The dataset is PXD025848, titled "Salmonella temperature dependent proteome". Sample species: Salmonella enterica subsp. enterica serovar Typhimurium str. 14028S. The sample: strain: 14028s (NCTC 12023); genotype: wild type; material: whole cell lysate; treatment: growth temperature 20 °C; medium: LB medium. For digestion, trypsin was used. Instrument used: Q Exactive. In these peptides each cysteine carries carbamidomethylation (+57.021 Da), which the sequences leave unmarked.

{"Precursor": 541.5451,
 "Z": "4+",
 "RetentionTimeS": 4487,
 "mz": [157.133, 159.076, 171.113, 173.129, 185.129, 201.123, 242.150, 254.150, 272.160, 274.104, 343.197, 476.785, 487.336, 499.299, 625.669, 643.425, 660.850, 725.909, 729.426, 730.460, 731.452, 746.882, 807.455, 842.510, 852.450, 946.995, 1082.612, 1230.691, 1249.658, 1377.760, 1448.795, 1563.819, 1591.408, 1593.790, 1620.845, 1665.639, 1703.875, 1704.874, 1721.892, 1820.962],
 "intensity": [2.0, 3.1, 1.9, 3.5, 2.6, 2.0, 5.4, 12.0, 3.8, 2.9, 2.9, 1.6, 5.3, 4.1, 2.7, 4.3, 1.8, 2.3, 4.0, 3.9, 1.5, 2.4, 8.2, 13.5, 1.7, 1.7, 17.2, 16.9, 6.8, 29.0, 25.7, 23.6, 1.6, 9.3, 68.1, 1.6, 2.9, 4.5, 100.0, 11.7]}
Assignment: GTLAVTGDAFSRQESGVALRK [99%]
Mods: none; Molecular formula: C92H155N29O31; Mass error: +3.2 ppm; Intensity explained: 80%; Residues the ladder does not order: G1-T2, S11-E14, G16-V17, A18-K21
Annotated peaks:
y4: 487.336
y6: 643.425
y7: 730.460
y11: 1230.691
y12: 1377.760
y13: 1448.795
y14: 1563.819
y15: 1620.845
y16: 1721.892
y17: 1820.962
b2: 159.076
b3: 272.160
b4: 343.197
y16-H2O: 1703.875
y16-NH3: 1704.874
y16-H2O(2+): 852.450
b3-H2O: 254.150
internal LA-CO: 157.133
internal AV: 171.113
internal VT-CO: 173.129
internal LA: 185.129
internal VT: 201.123
internal TGD: 274.104